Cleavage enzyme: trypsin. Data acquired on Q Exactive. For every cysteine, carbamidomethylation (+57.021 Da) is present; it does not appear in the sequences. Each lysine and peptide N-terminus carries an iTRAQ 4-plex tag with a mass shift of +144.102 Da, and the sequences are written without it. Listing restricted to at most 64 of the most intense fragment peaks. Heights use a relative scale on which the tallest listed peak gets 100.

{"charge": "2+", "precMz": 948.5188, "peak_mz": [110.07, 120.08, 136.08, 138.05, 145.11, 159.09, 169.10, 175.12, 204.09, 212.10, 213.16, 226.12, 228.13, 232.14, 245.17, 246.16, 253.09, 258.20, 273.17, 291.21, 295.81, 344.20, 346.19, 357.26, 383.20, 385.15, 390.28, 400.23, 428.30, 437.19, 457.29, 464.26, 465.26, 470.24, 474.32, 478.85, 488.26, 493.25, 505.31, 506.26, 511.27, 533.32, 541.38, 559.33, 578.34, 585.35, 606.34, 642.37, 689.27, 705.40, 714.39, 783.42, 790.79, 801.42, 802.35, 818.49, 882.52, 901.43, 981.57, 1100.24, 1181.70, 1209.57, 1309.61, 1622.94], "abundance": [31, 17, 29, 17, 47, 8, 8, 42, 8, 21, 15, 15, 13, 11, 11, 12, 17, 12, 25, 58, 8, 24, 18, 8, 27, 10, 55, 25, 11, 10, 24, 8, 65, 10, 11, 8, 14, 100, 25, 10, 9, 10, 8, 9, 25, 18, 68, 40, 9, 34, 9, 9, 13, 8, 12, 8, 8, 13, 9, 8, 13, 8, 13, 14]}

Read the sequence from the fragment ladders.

Precursor m/z 948.5188 at 2+ works out to 1895.023 Da neutral mass.

Series: y; read from: C-terminus; start: water plus a proton (19.018):
y1 291.21: +272.19 = K(+144.10)
y2 390.28: +99.07 = V
y3 505.31: +115.03 = D
y4 642.37: +137.06 = H
Last y ion to whole peptide (MH+): 1253.66 = a gap, left open

b ladder as read from the N-terminus, with a proton (1.007) as the base:
b1 232.14: +231.13 = S with the terminal +144.10
b2 346.19: +114.05 = N
b3 493.25: +147.06 = F
b4 606.34: +113.09 = L/I
b5 705.40: +99.06 = V
b6 818.49: +113.09 = L/I

Joining the ladders at b 818.49 and y 642.37: 436.18 = a gap, left open

That gives SNFLVL[gap 436.18]HDVK; these steps do not settle the rest. L = Leu or Ile.

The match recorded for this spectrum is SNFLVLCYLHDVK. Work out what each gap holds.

- C[+57.0215]YL: calculated 436.178, observed 436.18
The peptide's calculated mass is 1895.022 Da.

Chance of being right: 0.99
Peak annotations: 291.21 (y1) | 390.28 (y2) | 505.31 (y3) | 642.37 (y4) | 232.14 (b1) | 346.19 (b2) | 493.25 (b3) | 606.34 (b4) | 705.40 (b5) | 818.49 (b6) | 465.26 (a3) | 578.34 (a4) | 213.16 (internal LV) | 253.09 (internal HD) | 437.19 (internal LCY) | 110.07 (imm. H) | 120.08 (imm. F) | 136.08 (imm. Y) | 145.11 (cleaved tag)